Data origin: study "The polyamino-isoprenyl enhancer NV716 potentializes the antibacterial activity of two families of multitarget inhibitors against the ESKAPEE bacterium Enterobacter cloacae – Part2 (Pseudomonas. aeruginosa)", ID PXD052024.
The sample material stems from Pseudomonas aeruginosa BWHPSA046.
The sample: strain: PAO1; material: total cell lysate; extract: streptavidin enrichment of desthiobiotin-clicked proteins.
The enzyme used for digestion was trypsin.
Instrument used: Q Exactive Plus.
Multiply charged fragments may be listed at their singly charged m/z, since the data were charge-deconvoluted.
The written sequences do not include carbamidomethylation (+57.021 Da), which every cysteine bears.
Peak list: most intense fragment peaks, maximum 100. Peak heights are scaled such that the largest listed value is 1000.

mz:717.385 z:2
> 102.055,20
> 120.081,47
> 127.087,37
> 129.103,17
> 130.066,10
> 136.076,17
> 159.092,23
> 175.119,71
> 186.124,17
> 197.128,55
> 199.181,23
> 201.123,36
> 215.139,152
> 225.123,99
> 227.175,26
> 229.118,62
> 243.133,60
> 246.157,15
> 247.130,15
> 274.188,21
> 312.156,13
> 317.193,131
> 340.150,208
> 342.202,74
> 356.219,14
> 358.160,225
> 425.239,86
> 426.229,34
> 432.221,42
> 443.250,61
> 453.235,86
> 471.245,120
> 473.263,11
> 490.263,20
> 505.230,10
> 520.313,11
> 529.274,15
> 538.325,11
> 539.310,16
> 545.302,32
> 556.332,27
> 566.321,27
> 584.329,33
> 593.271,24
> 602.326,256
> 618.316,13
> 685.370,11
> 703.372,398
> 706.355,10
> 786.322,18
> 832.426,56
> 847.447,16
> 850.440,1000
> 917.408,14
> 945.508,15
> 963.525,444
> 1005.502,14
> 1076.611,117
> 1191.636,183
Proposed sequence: ELDLLFTGLDAAR [very high]
Calculated monoisotopic mass: 1432.7562 Da; Explained intensity: 88%; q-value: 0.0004; Protein match: Isocitrate lyase (PA2634, Q9I0K4); Residues: 144-156; Taxon: Pseudomonas aeruginosa; Observed mass: 1432.755 Da; Order not shown by the fragments: E1-L2
Ion assignments:
y8+: 850.44
y9+: 963.53
y7+: 703.37
y6+: 602.33
b3+: 358.16
b3-H2O+: 340.15
y11+: 1191.64
a2+: 215.14
y3+: 317.19
b4+: 471.25
y10+: 1076.61
b2-H2O+: 225.12
b4-H2O+: 453.24
internal LDL: 342.20
y1+: 175.12
internal LD: 229.12
a4+: 443.25
b2+: 243.13
y8-H2O+: 832.43
F immonium: 120.08
y4+: 432.22
internal LD-CO: 201.12
b5+: 584.33
y5+: 545.30
b5-H2O+: 566.32
a5+: 556.33
internal LL: 227.18
internal LL-CO: 199.18
a1+: 102.06
y9-H2O+: 945.51
y2+: 246.16
y9-H2O++: 473.26